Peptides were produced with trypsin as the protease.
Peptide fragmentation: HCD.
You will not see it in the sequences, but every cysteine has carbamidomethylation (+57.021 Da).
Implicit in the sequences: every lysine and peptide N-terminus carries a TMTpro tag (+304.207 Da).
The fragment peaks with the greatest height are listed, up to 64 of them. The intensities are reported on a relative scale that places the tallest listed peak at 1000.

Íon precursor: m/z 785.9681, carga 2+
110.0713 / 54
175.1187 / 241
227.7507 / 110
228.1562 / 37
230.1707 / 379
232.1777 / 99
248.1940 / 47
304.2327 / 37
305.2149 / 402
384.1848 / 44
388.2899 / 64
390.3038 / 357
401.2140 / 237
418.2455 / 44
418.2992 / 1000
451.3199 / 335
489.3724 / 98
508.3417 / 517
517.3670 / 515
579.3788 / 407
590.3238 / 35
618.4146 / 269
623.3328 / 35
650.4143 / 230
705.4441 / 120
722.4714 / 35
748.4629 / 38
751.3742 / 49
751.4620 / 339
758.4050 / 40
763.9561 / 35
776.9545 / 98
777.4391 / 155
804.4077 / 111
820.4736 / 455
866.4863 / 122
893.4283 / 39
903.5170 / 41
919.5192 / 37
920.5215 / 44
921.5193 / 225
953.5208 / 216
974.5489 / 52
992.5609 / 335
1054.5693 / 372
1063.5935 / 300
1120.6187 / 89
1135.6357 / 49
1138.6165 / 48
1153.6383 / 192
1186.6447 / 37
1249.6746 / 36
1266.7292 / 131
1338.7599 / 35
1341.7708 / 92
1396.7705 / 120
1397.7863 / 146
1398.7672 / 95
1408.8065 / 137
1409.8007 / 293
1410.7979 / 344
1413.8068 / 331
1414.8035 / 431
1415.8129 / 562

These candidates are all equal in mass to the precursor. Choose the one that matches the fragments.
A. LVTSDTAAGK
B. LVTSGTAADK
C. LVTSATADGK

Which one? A, LVTSDTAAGK. Number of matched b and y ions: 18 for A, 10 for B and 12 for C.

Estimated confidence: 99%
Assignments: 305.2149 tag ion, 390.3038 a1, 418.2992 b1, 451.3199 y1, 489.3724 a2, 508.3417 y2, 517.3670 b2, 579.3788 y3, 618.4146 b3, 650.4143 y4, 705.4441 b4, 751.4620 y5, 776.9545 precursor-H2O^2, 820.4736 b5, 866.4863 y6, 903.5170 b6-H2O, 921.5193 b6, 953.5208 y7, 974.5489 b7-H2O, 992.5609 b7, 1054.5693 y8, 1063.5935 b8, 1120.6187 b9, 1135.6357 y9-H2O, 1153.6383 y9